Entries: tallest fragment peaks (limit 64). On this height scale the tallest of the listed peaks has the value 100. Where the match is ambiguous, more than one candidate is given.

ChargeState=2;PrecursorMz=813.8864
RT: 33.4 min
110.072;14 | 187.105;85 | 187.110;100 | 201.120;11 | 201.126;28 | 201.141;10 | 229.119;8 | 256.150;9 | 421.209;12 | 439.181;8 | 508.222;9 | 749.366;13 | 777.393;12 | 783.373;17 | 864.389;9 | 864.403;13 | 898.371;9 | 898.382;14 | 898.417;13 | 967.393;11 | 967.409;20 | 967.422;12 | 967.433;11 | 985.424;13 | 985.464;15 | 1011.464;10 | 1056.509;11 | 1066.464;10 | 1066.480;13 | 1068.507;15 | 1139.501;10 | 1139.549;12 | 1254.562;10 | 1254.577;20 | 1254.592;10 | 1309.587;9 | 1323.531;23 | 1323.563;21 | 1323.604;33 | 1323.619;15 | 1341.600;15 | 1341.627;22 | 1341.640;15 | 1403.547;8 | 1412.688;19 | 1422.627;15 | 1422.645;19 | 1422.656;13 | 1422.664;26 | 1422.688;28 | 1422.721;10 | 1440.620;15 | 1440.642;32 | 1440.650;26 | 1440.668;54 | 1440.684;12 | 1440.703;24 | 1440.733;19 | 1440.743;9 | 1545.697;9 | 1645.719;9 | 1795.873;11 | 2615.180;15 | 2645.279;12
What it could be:
  DLQPWHSFGADSVPA (99%)
PTMs: none
Molecular formula: C74H103N19O23
Monoisotopic mass: 1625.7474 Da
Precursor mass error: +6.7 ppm
Bond coverage: 9 of 14
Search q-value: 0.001
From protein: Amyloid-beta precursor protein (APP, P05067)
Species: Homo sapiens
Observed mass: 1625.758 Da
Ion assignments: 187.110 [y2]; 229.119 [b2]; 777.393 [b6]; 864.403 [b7]; 1011.464 [b8]; 1068.507 [b9]; 1139.549 [b10]; 1254.562 [b11]; 1341.600 [b12]; 1440.650 [b13]; 1323.563 [b12-H2O]; 1422.645 [b13-H2O]; 201.126 [a2]; 1412.688 [a13]; 110.072 [imm H]

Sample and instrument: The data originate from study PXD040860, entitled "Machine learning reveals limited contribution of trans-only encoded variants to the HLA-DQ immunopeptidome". Sample: Homo sapiens. Sample conditions: run type: fraction series; strain: IHW09100; material: HLA-homozygous B lymphoblastoid cells; medium: RPMI with 15% fetal bovine serum and sodium pyruvate; extract: HLA-DQ-bound peptides (SPVL3 antibody affinity eluate); fraction: RP-HPLC fraction 22. Take into account that no protease digestion was applied to these peptides. Spectra were acquired on TripleTOF 5600.